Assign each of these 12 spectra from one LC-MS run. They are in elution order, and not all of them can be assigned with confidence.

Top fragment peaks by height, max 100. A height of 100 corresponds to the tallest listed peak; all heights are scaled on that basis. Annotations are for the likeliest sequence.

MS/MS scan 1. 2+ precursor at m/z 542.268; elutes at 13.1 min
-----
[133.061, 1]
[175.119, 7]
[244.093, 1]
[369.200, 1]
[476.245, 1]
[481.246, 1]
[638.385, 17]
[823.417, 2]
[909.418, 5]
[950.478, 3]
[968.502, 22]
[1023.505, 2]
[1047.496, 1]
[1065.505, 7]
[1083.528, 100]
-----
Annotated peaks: {"1083.53": "prec", "968.50": "y8", "638.39": "y5", "175.12": "y1", "909.42": "b8", "823.42": "y7-17", "244.09": "b2", "369.20": "y3", "476.25": "y8-17(2+)"}
Call: DQSDIRGHR
ID confidence: high
Modifications: none | Theoretical neutral mass: 1082.5217 Da | Explained intensity: 91% | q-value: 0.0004 | Protein: Lon protease homolog 2, peroxisomal (LONP2, Q86WA8)

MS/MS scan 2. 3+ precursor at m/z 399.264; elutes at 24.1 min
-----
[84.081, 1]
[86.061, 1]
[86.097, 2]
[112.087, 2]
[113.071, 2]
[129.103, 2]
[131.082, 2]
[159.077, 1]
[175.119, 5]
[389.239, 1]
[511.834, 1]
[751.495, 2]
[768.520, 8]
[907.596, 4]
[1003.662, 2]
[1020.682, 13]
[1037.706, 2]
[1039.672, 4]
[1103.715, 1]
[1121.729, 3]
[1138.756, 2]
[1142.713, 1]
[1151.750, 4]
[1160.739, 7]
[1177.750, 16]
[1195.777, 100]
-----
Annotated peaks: {"1195.78": "prec", "1020.68": "y8-17", "768.52": "y6", "175.12": "y1", "907.60": "y7-17", "1121.73": "y9-17", "86.10": "immonium L/I", "1037.71": "y8", "1003.66": "b9-18", "131.08": "a2", "1138.76": "y9", "112.09": "immonium R-17", "751.50": "y6-17", "159.08": "b2", "84.08": "immonium K-17"}
Call: GTLRPLKVRR
ID confidence: fairly high
Modifications: none | Theoretical neutral mass: 1194.7673 Da | Explained intensity: 78% | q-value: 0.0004 | Protein: Sodium/potassium/calcium exchanger 4 (SLC24A4, Q8NFF2)

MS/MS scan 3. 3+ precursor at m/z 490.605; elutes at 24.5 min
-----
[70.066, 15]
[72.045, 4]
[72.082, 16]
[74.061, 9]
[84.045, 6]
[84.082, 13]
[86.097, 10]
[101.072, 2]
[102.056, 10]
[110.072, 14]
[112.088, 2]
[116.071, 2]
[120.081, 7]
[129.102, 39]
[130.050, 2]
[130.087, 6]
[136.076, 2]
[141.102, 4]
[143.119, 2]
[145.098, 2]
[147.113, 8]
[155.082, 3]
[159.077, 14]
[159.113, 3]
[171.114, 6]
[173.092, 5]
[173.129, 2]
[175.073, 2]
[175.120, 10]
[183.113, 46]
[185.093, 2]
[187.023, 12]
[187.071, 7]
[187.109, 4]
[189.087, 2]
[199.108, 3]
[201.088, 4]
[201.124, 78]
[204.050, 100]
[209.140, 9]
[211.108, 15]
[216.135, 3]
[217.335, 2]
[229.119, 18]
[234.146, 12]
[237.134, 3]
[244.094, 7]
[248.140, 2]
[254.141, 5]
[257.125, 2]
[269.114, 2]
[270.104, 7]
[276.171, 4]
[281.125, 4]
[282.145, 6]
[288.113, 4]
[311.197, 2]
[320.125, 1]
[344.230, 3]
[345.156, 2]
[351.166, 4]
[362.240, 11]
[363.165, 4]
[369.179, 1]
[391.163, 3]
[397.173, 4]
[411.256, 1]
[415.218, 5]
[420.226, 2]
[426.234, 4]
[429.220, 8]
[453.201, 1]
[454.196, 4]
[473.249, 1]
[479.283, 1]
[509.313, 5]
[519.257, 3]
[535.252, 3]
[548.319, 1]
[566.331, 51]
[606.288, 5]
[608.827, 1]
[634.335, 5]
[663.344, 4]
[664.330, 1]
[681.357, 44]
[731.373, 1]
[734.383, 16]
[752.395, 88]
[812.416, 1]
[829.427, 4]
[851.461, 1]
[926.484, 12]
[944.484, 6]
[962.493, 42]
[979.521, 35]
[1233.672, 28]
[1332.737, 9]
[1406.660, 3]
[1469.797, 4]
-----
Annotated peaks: {"1233.67": "y10", "72.08": "immonium V", "70.07": "immonium P", "110.07": "immonium H", "84.08": "immonium K-17", "86.10": "immonium L/I", "102.06": "immonium E", "175.12": "y1", "209.14": "a2", "1332.74": "y11", "120.08": "immonium F", "84.05": "immonium E-18", "1469.80": "prec", "237.13": "b2", "112.09": "immonium R-17", "257.13": "b4(2+)", "479.28": "y8(2+)", "608.83": "y10-17(2+)"}
Call: HVFESNPSIRKR
ID confidence: medium
Likely also present: EVADGFKSK [z=2] - y1 147.11, b2 229.12, y2 234.15, y3 362.24, y5 566.33, y6 681.36, y7 752.40, y8 851.46

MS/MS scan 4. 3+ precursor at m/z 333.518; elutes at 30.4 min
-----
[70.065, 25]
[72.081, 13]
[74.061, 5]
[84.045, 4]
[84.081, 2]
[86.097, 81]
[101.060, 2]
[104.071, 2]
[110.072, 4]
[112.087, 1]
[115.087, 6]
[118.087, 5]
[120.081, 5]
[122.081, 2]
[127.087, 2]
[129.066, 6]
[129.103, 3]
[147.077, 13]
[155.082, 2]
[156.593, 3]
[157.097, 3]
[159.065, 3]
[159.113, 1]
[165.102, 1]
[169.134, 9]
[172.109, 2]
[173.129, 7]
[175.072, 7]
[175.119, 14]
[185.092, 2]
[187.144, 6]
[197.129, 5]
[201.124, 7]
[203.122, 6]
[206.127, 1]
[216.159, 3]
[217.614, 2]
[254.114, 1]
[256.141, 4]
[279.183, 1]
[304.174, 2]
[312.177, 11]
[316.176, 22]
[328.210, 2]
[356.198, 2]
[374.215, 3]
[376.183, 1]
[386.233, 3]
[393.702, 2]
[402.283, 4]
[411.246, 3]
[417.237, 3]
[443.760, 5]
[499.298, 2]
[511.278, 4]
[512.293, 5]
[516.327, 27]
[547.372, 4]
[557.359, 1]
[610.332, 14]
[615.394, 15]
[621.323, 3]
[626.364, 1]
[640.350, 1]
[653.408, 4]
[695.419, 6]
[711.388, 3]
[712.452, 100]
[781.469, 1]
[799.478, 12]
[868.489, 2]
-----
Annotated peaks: {"86.10": "immonium L/I", "175.12": "y1", "147.08": "a2", "312.18": "y2", "175.07": "b2", "512.29": "y4", "110.07": "immonium H", "84.05": "immonium Q-17", "711.39": "y6", "156.59": "y2(2+)", "356.20": "y6(2+)", "112.09": "immonium R-17", "640.35": "y5"}
Call: SSIAQSIHR
ID confidence: high
Modifications: none | Theoretical neutral mass: 997.5305 Da | Explained intensity: 28% | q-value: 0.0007
Likely also present: ISSPVNKVR [z=3] - b2 201.12, y3 402.28, y4 516.33, y5 615.39, y7 799.48

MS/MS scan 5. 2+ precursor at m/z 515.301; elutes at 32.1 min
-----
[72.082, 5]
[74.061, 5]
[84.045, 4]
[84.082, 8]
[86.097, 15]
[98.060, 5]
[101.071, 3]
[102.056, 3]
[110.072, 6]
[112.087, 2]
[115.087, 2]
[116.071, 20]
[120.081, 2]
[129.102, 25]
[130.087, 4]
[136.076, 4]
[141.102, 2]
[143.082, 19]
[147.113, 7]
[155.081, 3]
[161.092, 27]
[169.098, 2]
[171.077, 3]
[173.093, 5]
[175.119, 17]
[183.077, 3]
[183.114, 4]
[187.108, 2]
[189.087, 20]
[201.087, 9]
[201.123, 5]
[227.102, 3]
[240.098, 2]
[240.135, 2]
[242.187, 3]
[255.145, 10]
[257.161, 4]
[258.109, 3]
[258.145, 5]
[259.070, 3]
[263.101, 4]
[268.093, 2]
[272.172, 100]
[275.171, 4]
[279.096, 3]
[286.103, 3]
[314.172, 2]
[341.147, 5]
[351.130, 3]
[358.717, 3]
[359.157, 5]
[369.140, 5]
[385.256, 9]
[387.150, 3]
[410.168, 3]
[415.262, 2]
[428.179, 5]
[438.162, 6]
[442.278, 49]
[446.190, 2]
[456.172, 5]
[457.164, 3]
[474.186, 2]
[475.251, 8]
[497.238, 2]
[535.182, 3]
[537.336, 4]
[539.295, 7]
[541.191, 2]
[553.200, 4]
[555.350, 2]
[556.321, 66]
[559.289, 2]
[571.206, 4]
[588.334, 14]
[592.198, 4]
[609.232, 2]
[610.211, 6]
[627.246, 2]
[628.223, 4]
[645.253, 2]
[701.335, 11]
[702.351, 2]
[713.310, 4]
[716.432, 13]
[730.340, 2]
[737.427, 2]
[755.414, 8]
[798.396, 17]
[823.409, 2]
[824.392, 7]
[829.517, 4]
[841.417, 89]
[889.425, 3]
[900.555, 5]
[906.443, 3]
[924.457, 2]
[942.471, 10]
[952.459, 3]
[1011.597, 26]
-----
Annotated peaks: {"129.10": "y1-18", "86.10": "immonium L/I", "588.33": "y5", "716.43": "y6", "201.09": "b2", "84.08": "immonium K-17", "475.25": "y4", "147.11": "y1", "258.15": "y2-17", "173.09": "a2", "900.56": "y8", "829.52": "y7", "275.17": "y2", "257.16": "y2-18", "84.05": "immonium E-18", "130.09": "y1-17", "537.34": "b5-18", "101.07": "immonium Q", "358.72": "y6(2+)", "102.06": "a1", "183.08": "b2-18", "415.26": "y7(2+)", "555.35": "b5", "737.43": "b7-18", "314.17": "b3"}
Call: EAIKLAEQK
ID confidence: fairly high
Modifications: none | Theoretical neutral mass: 1028.5866 Da | Explained intensity: 19% | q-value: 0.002 | Protein: Ribosome biogenesis protein SLX9 homolog (SLX9, Q9NSI2)

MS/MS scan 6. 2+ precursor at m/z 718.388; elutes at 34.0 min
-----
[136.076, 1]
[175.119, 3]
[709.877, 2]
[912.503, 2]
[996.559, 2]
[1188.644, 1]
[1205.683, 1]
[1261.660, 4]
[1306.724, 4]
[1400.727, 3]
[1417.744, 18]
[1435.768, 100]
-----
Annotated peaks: {"1435.77": "prec", "1261.66": "b10", "1306.72": "y10", "175.12": "y1", "709.88": "prec-17(2+)", "912.50": "y7-17", "1188.64": "y9-17", "136.08": "immonium Y", "1205.68": "y9"}
Call: ETYLNENLRKR
ID confidence: fairly high
Modifications: none | Theoretical neutral mass: 1434.7579 Da | Explained intensity: 84% | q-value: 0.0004 | Protein: Structural maintenance of chromosomes protein 3 (SMC3, Q9UQE7)

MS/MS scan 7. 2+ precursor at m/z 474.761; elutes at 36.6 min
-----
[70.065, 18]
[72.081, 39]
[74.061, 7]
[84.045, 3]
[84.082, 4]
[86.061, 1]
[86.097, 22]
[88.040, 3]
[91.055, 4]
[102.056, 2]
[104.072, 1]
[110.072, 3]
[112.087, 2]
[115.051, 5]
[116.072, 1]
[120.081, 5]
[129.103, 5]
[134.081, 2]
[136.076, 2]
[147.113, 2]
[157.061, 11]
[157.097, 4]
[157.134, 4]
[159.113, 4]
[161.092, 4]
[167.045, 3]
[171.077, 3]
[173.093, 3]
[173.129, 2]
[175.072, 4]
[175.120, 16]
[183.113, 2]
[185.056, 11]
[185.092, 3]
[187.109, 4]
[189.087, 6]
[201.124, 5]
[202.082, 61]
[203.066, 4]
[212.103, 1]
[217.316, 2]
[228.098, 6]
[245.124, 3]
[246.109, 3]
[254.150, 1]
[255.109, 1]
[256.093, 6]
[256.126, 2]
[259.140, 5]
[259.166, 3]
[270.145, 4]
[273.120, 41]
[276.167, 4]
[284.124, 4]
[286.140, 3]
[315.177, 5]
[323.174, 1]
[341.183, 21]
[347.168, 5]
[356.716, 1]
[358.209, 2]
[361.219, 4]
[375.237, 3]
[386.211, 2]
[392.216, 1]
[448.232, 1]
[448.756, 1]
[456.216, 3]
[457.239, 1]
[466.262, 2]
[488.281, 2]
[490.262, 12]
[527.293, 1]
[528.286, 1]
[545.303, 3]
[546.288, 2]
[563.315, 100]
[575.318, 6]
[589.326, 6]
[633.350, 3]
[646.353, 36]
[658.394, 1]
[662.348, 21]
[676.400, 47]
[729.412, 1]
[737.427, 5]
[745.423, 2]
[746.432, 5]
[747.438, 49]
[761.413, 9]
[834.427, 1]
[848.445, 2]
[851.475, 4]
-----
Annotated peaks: {"563.32": "y5", "202.08": "b2", "747.44": "y7", "676.40": "y6", "273.12": "b3", "72.08": "immonium V", "86.10": "immonium L/I", "175.12": "y1", "185.06": "b2-17", "74.06": "immonium T", "256.09": "b3-17", "189.09": "internal ST", "201.12": "internal LS", "259.14": "y2-17", "161.09": "internal ST-28", "276.17": "y2", "545.30": "y5-18", "375.24": "y3", "245.12": "a3", "171.08": "internal ST-18", "112.09": "immonium R-17", "358.21": "y3-17", "183.11": "internal LS-18", "173.13": "internal LS-28", "546.29": "y5-17", "255.11": "b3-18", "658.39": "y6-18"}
Call: SNALSTVTR
ID confidence: high
Modifications: none | Theoretical neutral mass: 947.5036 Da | Explained intensity: 60% | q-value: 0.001 | Protein: Mitochondrial carrier homolog 1 (MTCH1, Q9NZJ7)

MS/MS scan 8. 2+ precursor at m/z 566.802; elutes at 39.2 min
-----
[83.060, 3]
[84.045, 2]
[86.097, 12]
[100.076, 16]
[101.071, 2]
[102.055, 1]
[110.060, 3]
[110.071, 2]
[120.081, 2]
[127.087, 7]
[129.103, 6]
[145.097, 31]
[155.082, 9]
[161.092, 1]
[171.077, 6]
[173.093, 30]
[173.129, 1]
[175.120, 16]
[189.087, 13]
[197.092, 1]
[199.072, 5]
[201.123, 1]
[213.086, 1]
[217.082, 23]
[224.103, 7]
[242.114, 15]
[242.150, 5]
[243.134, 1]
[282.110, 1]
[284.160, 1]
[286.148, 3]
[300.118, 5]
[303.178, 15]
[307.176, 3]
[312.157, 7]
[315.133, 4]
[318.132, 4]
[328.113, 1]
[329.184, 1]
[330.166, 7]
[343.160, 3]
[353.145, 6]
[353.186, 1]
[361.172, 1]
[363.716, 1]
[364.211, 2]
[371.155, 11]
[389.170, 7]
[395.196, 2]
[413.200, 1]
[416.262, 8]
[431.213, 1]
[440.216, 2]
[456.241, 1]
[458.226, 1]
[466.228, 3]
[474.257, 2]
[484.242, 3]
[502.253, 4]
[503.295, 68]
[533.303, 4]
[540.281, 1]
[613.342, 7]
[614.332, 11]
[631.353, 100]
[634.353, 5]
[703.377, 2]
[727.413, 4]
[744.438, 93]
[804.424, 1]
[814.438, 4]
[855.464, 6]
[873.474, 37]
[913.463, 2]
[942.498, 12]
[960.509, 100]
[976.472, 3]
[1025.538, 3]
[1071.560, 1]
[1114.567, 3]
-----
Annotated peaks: {"631.35": "y5", "960.51": "y8", "744.44": "y6", "503.30": "y4", "873.47": "y7", "145.10": "a2", "173.09": "b2", "217.08": "internal SE", "175.12": "y1", "242.11": "b3-18", "303.18": "y2", "189.09": "internal TS", "942.50": "y8-18", "86.10": "immonium L/I", "371.16": "b4-18", "614.33": "y5-17", "155.08": "b2-18", "416.26": "y3", "312.16": "internal SEL-18", "389.17": "b4", "330.17": "internal SEL", "613.34": "y5-18", "171.08": "internal TS-18", "855.46": "y7-18", "199.07": "internal SE-18", "242.15": "internal LQ", "300.12": "internal TSE-18", "318.13": "internal TSE", "502.25": "b5", "727.41": "y6-17", "484.24": "b5-18", "286.15": "y2-17", "307.18": "y5-18(2+)", "364.21": "y6-17(2+)", "84.05": "immonium E-18", "474.26": "a5", "101.07": "immonium Q", "361.17": "a4", "329.18": "internal LQS", "161.09": "internal TS-28", "431.21": "internal TSEL", "173.13": "internal SI-28", "102.06": "immonium E", "201.12": "internal SI", "363.72": "y6-18(2+)", "458.23": "internal SELQ", "243.13": "internal EL"}
Call: ATSELQSIQR
ID confidence: high
Modifications: none | Theoretical neutral mass: 1131.5884 Da | Explained intensity: 87% | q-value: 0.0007 | Protein: T-box transcription factor TBX3 (TBX3, O15119)

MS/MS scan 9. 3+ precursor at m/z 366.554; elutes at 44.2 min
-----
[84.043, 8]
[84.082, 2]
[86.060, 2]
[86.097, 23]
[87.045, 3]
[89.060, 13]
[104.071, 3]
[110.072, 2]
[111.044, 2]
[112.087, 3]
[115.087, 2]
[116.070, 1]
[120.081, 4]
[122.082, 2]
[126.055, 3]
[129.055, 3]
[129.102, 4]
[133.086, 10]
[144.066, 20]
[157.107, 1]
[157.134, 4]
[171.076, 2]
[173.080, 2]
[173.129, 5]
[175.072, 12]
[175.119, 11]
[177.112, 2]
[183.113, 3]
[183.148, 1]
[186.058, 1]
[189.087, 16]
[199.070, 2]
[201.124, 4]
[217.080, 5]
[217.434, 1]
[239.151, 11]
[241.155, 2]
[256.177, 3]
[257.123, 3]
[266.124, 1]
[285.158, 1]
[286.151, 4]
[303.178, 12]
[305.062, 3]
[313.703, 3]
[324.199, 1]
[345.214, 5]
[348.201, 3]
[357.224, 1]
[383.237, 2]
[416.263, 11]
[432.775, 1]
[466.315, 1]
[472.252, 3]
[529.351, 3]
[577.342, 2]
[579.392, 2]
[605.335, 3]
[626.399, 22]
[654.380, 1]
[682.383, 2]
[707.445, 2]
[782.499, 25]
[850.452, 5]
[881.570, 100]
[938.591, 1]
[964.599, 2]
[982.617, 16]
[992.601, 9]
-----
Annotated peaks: {"881.57": "y7", "782.50": "y6", "86.10": "immonium L/I", "626.40": "y5", "982.62": "y8", "189.09": "a2", "303.18": "y2", "416.26": "y3", "175.12": "y1", "84.04": "immonium Q-17", "217.08": "b2", "173.13": "internal TV-28", "201.12": "internal TV", "286.15": "y2-17", "529.35": "y4", "183.11": "internal TV-18", "256.18": "internal VR", "313.70": "y5(2+)", "472.25": "b4", "112.09": "immonium R-17", "682.38": "b6", "964.60": "y8-18", "383.24": "y6-17(2+)", "199.07": "b2-18", "285.16": "b5(2+)", "157.11": "y1-18", "432.78": "y7-17(2+)", "357.22": "internal TVR", "466.32": "internal VRPL"}
Call: DTVRPLLQR
ID confidence: high
Modifications: none | Theoretical neutral mass: 1096.6353 Da | Explained intensity: 65% | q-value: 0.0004 | Protein: E3 ubiquitin-protein ligase UBR1 (UBR1, Q8IWV7)

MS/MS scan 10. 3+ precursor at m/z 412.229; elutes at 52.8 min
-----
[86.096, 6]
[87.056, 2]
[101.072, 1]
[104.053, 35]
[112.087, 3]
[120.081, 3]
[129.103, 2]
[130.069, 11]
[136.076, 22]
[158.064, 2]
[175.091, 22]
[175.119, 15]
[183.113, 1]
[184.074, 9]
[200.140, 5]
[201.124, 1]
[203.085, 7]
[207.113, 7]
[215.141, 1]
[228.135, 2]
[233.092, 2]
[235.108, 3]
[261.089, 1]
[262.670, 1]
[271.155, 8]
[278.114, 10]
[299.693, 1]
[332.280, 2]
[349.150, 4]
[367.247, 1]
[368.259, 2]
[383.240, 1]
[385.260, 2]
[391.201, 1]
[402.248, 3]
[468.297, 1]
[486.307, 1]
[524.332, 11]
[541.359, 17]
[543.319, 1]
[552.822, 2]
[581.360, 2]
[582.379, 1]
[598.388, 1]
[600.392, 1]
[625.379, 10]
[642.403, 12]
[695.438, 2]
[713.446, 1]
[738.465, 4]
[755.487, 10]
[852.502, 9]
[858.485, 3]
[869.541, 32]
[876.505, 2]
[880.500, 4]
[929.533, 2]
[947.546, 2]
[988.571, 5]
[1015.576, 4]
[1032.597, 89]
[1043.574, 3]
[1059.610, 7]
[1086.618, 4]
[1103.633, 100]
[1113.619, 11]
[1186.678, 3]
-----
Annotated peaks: {"1103.63": "y9", "1032.60": "y8", "104.05": "immonium M", "869.54": "y7", "136.08": "immonium Y", "175.09": "a2", "541.36": "y4", "175.12": "y1", "642.40": "y5", "524.33": "y4-17", "625.38": "y5-17", "278.11": "internal YN", "755.49": "y6", "852.50": "y7-17", "203.09": "b2", "207.11": "internal AY-28", "86.10": "immonium L/I", "200.14": "internal NI-28", "349.15": "internal AYN", "738.47": "y6-17", "1015.58": "y8-17", "1086.62": "y9-17", "235.11": "internal AY", "112.09": "immonium R-17", "87.06": "immonium N", "228.14": "internal NI", "367.25": "internal PLR", "391.20": "internal YNI", "262.67": "y4-17(2+)", "215.14": "internal IT", "543.32": "y9-18(2+)"}
Call: MAYNITPLRR
ID confidence: high
Modifications: none | Theoretical neutral mass: 1233.6652 Da | Explained intensity: 81% | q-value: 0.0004 | Protein: Cold shock domain-containing protein E1 (CSDE1, O75534)

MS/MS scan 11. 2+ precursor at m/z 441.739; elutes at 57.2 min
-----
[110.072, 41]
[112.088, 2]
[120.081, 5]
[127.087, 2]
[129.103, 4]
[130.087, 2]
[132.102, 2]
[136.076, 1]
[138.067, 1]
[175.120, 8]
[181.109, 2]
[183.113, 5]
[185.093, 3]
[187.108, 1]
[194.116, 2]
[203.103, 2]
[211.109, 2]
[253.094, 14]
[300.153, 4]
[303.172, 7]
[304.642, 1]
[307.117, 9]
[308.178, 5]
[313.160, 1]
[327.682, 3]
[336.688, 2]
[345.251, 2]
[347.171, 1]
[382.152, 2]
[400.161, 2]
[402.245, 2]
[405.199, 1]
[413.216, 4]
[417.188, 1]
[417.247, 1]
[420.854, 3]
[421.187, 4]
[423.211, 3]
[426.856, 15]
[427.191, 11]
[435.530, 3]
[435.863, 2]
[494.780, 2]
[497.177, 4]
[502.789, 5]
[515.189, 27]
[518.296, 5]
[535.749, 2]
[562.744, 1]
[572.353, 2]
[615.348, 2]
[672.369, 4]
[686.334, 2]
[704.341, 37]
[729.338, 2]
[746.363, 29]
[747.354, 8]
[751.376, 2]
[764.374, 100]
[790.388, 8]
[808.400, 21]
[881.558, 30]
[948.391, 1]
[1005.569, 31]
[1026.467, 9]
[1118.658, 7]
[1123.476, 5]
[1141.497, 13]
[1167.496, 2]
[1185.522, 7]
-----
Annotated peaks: {"518.30": "y4", "308.18": "y5(2+)", "183.11": "a2", "672.37": "y6", "327.68": "y6-18(2+)", "112.09": "immonium R-17", "615.35": "y5", "211.11": "b2", "336.69": "y6(2+)", "751.38": "b7", "132.10": "y1", "417.25": "y3", "347.17": "b4-18"}
Call: [-17.0265]-QVGPTREL
ID confidence: fairly high
Modifications: cyclisation to pyroglutamate on the N-terminus | Theoretical neutral mass: 881.4607 Da | Explained intensity: 6% | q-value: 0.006 | Protein: Translation initiation factor eIF2B subunit delta (EIF2B4, Q9UI10)

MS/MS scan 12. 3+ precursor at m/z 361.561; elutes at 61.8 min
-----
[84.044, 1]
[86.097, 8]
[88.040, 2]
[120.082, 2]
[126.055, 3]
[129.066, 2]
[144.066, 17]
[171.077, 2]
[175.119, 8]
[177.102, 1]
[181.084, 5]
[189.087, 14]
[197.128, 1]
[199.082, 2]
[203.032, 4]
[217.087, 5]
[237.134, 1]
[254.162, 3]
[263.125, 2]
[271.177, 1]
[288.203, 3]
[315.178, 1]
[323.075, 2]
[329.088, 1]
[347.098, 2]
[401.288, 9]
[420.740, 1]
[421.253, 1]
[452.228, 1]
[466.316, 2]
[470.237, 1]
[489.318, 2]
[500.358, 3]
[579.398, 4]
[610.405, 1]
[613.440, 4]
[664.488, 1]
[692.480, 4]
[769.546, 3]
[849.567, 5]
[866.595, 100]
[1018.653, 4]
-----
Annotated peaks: {"866.60": "y7", "189.09": "a2", "401.29": "y3", "175.12": "y1", "86.10": "immonium L/I", "849.57": "y7-17", "613.44": "y5", "579.40": "internal PRIVL", "692.48": "internal PRIVLI", "500.36": "y4", "288.20": "y2", "254.16": "internal PR", "769.55": "y6", "88.04": "a1", "466.32": "internal PRIV", "271.18": "y2-17", "470.24": "b4", "452.23": "b4-18"}
Call: DTPRIVLIR
ID confidence: high
Modifications: none | Theoretical neutral mass: 1081.6608 Da | Explained intensity: 73% | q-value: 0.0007 | Protein: P2X purinoceptor 4 (P2RX4, Q99571)

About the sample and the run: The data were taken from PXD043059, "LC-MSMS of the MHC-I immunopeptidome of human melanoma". The sample originates from Homo sapiens. Sample conditions: extract: MHC class I immunoprecipitated peptides. No protease digestion was performed before the peptides were measured. MS instrument: orbitrap.